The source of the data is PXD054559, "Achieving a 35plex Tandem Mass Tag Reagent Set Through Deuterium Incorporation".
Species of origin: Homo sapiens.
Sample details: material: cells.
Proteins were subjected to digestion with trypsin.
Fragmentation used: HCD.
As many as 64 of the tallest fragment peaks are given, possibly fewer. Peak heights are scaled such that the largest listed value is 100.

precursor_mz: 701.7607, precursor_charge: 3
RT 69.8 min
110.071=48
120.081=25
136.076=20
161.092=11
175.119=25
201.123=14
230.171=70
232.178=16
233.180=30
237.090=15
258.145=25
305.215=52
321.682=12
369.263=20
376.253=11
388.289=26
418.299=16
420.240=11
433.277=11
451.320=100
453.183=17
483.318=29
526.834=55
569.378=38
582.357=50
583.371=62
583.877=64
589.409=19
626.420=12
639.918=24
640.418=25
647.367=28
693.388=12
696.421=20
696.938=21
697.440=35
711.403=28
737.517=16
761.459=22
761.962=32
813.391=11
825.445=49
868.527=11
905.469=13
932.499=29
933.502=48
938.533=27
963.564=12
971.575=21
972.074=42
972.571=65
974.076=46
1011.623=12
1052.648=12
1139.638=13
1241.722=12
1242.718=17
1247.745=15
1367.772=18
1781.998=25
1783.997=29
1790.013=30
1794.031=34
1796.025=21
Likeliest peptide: [+304.2071]-K[+304.2071]VESLLNEMK[+304.2071] 99%
PTMs: a TMTpro tag on the N-terminus, a TMTpro tag on K1 and a TMTpro tag on K10; Elemental formula: C75[13C]21H166N16[15N]6O26S; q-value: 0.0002; From protein: Centromere protein F (CENPF, P49454); Residues: 1796-1805; Order not fixed by the main ion series: V2-E3
Ions assigned: 305.22 = whole tag, 369.26 = b1^2, 451.32 = y1, 483.32 = b3^2, 526.83 = b4^2, 582.36 = y2, 583.37 = b5^2, 583.88 = b5^2+i, 639.92 = b6^2, 640.42 = b6^2+i, 693.39 = y3-H2O, 696.94 = b7^2, 697.44 = b7^2+i, 711.40 = y3, 737.52 = b1, 761.46 = b8^2, 761.96 = b8^2+i, 825.45 = y4, 938.53 = y5